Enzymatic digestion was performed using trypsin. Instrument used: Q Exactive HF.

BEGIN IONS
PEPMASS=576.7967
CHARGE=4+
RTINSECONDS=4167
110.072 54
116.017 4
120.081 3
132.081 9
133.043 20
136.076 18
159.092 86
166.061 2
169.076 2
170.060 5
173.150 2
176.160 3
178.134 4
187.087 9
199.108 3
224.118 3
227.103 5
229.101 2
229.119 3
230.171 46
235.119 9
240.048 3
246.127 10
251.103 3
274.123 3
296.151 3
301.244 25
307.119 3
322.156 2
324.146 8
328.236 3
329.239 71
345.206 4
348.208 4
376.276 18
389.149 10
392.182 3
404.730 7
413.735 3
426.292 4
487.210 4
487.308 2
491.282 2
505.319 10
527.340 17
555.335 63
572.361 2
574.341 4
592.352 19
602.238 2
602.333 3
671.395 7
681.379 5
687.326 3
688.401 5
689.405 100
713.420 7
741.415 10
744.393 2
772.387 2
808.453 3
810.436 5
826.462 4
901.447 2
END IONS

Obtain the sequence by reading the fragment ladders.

In neutral form, the 4+ precursor at m/z 576.7967 has a mass of 2303.158 Da.

y ions read from the C-terminal end; the starting point is water plus a proton (19.018):
y1 376.276: +357.258 = K(+229.16)
y2 505.319: +129.043 = E
y3 592.352: +87.033 = S
y4 689.405: +97.053 = P
y5 826.462: +137.057 = H
MH+ minus the last y ion: 1477.70 = a gap (residues unknown)

For the b series, read from the N-terminus and start from a proton (1.007):
b1 329.239: +328.232 = V with the terminal +229.16
b2 426.292: +97.053 = P
b3 555.335: +129.043 = E
b4 741.415: +186.080 = W
b5 901.447: +160.032 = C(+57.02)

Given the precursor mass, the b ion at 901.447 and the y ion at 826.462 break bonds that are 577.26 apart: a gap (residues unknown)

What the steps support is [TMT6plex]-VPEWC[Carbamidomethyl][gap 577.26]HPSEK[TMT6plex]; they leave the rest open.

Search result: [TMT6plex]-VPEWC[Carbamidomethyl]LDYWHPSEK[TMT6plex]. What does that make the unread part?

577.26 = LDYW (calculated 577.254)
Peptide mass: 2303.145 Da (calculated).

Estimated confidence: 99%
Annotation:
- 689.405: y(4)
- 159.092: immonium W
- 329.239: b(1)
- 555.335: b(3)
- 110.072: immonium H
- 230.171: cleaved tag
- 301.244: a(1)
- 133.043: immonium C(cam)
- 592.352: y(3)
- 376.276: y(1)
- 136.076: immonium Y
- 527.340: a(3)
- 741.415: b(4)
- 389.149: int. C[Carbamidomethyl]LD
- 246.127: int. C[Carbamidomethyl]L-CO
- 505.319: y(2)
- 235.119: int. HP
- 324.146: int. WH
- 404.730: y(5)-H2O^2
- 713.420: a(4)
- 671.395: y(4)-H2O
- 227.103: int. PE
- 345.206: y(4)^2
- 574.341: y(3)-H2O
- 826.462: y(5)
- 487.210: int. YWH
- 426.292: b(2)
- 413.735: y(5)^2
- 392.182: int. LDY
- 229.119: int. LD
- 296.151: int. WH-CO
- 808.453: y(5)-H2O
- 199.108: int. PE-CO
- 274.123: int. C[Carbamidomethyl]L
- 901.447: b(5)
- 602.238: int. DYWH
- 487.308: y(2)-H2O